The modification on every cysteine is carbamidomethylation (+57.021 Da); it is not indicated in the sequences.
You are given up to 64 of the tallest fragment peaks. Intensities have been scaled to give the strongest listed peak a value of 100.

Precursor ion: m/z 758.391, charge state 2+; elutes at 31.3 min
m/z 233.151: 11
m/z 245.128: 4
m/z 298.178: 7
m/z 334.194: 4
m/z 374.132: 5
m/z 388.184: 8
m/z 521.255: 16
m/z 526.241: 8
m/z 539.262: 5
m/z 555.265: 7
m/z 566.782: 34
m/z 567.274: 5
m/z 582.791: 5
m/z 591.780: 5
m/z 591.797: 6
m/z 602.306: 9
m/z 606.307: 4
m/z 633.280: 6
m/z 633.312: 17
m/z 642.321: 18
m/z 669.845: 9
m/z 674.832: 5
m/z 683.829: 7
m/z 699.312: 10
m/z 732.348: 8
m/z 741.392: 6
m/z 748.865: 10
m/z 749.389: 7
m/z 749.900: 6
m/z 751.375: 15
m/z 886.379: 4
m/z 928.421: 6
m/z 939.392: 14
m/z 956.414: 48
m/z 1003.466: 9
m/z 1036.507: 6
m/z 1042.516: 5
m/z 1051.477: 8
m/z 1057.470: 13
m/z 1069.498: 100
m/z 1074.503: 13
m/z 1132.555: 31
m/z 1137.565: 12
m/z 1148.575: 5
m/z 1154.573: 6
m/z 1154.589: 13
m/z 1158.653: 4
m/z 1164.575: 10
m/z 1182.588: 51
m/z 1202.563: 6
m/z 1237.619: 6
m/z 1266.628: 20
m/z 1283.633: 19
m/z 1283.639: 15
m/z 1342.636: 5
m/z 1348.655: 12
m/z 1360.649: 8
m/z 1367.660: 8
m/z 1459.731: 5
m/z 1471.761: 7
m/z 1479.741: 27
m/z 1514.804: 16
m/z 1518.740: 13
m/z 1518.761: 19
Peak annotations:
mz,ion
233.151,y2 +TL
334.194,y3 +T
1158.653,y10
699.312,b7
956.414,b9 +QE
1069.498,b10 +L
1182.588,b11 +L
591.797,b11 2+
1283.633,b12 +T
642.321,b12 2+
939.392,b9-NH3
1051.477,b10-H2O
526.241,b10-H2O 2+
1164.575,b11-H2O
582.791,b11-H2O 2+
1266.628,b12-NH3
633.312,b12-H2O 2+
1367.660,b13-NH3
683.829,b13-H2O 2+
928.421,a9
1154.589,a11
749.389,prec-H2O 2+
What it could be:
1. AGNDANRQELLTTL, probability 85%
2. anything else, probability 15%
Calculated mass: 1514.7689 Da
Source protein: Phosphoenolpyruvate carboxylase (ppc, Q8X743)
Taxon: Escherichia coli
Residues whose order the peaks leave open: A1-D4, A5-R7, Q8-E9, T13-L14

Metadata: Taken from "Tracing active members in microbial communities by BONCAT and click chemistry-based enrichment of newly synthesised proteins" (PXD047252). Organisms in this study: Saccharomyces cerevisiae and Escherichia coli str. K-12 substr. W3110. Sample details: extract: newly synthesised protein eluate (amino acid-blocked streptavidin beads). For digestion, trypsin was used. What were the spectra measured on? Bruker Daltonics timsTOF series.